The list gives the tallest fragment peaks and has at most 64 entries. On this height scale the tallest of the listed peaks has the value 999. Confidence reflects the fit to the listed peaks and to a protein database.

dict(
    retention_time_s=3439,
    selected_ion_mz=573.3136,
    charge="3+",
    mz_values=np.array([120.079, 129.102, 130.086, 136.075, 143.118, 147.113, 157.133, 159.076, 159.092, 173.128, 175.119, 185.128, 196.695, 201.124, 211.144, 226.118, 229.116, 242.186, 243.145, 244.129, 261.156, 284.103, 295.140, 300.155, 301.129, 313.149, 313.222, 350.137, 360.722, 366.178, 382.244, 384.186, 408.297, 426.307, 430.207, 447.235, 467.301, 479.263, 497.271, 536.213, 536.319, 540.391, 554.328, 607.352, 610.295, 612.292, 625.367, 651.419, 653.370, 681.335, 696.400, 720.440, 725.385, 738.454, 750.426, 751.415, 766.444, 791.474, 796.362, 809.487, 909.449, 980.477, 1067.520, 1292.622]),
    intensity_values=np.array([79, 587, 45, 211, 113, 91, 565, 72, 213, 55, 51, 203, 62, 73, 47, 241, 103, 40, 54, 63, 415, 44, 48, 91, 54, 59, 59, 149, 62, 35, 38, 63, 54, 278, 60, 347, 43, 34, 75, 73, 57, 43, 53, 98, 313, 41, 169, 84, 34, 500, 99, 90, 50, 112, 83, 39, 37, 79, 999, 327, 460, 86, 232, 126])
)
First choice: ALKLPQSAIDAYWNK
Assignment confidence: very strong, 99%
Mods: none
Mass error: -0.5 ppm
Share of listed intensity explained: 86%
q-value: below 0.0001
Protein match: DNA polymerase delta subunit 4 (SMACR_07259, A0A8S8ZLS6)
Species: Sordaria macrospora
Neutral mass: 1716.919 Da
Order not shown by the fragments: A1-L2, P5-Q6
Fragment annotation: 129.102 -> y1-H2O | 130.086 -> y1-NH3 | 136.075 -> imm. Y | 147.113 -> y1 | 157.133 -> a2 | 159.076 -> internal-SA | 159.092 -> imm. W | 185.128 -> b2 | 201.124 -> internal-ID-CO | 211.144 -> internal-LP | 226.118 -> internal-PQ | 229.116 -> internal-ID | 242.186 -> internal-LK | 243.145 -> y2-H2O | 244.129 -> y2-NH3 | 261.156 -> y2 | 295.140 -> internal-PQS-H2O | 300.155 -> internal-AID | 301.129 -> internal-WN | 313.149 -> internal-PQS | 313.222 -> b3 | 350.137 -> internal-DAY | 360.722 -> b7-H2O++ | 384.186 -> internal-PQSA | 408.297 -> b4-H2O | 426.307 -> b4 | 430.207 -> y3-NH3 | 447.235 -> y3 | 467.301 -> internal-KLPQ | 497.271 -> internal-PQSAI | 536.213 -> internal-DAYW | 610.295 -> y4 | 651.419 -> b6 | 681.335 -> y5 | 720.440 -> b7-H2O | 738.454 -> b7 | 791.474 -> b8-H2O | 796.362 -> y6 | 809.487 -> b8 | 909.449 -> y7 | 980.477 -> y8 | 1067.520 -> y9 | 1292.622 -> y11

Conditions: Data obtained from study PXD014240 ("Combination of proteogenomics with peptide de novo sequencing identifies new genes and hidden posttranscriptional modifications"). The sample comes from Sordaria macrospora. Conditions of this sample: strain: R19027 (wild type); genotype: wild type; genome: PRJNA391581; material: mycelium; time: 7 days; medium: BMM liquid medium; method: trypsin digestion, pH 8. Protease: trypsin.